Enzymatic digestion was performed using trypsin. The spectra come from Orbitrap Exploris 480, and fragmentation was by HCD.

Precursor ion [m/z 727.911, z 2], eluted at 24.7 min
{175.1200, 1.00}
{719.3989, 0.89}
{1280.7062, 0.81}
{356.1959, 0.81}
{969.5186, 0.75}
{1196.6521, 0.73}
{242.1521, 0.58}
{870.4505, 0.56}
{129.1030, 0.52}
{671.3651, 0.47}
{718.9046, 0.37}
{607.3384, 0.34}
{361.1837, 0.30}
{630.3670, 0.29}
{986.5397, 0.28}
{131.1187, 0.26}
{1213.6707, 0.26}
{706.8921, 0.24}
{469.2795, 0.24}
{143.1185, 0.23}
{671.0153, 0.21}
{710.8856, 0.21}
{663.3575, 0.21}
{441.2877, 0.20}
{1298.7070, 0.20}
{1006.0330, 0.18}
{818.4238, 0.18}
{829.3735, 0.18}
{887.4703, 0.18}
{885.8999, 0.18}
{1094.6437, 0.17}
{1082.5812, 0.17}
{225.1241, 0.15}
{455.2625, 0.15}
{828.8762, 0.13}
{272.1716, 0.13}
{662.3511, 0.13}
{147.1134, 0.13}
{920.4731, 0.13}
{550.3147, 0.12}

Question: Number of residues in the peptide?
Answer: The peptide is 12 residues long.

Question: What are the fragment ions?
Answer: 175.12 = y1 +R | 361.18 = y3 +GE | 630.37 = y5 +LR | 887.47 = y7 +QE | 986.54 = y8 +V | 550.31 = y9 2+ +I | 1213.67 = y10 +N | 607.34 = y10 2+ | 671.37 = y11 2+ +Q | 242.15 = b2 +IQ | 356.20 = b3 +N | 469.28 = b4 +I | 1094.64 = b9 | 1280.71 = b11 +GE | 870.45 = y7-NH3 | 969.52 = y8-NH3 | 1082.58 = y9-NH3 | 1196.65 = y10-NH3 | 662.35 = y11-H2O 2+ | 225.12 = b2-NH3 | 718.90 = precursor-H2O 2+ | 719.40 = precursor-NH3 2+ | 455.26 = QNIV internal

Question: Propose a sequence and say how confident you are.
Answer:
1) IQNIVQELRGER [0.99]

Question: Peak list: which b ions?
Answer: b2, b3, b4, b9 and b11.

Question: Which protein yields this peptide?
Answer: Transcription termination/antitermination protein NusA (nusA, A0A4P6HLR2, Solidesulfovibrio carbinolicus), residues 259 to 270.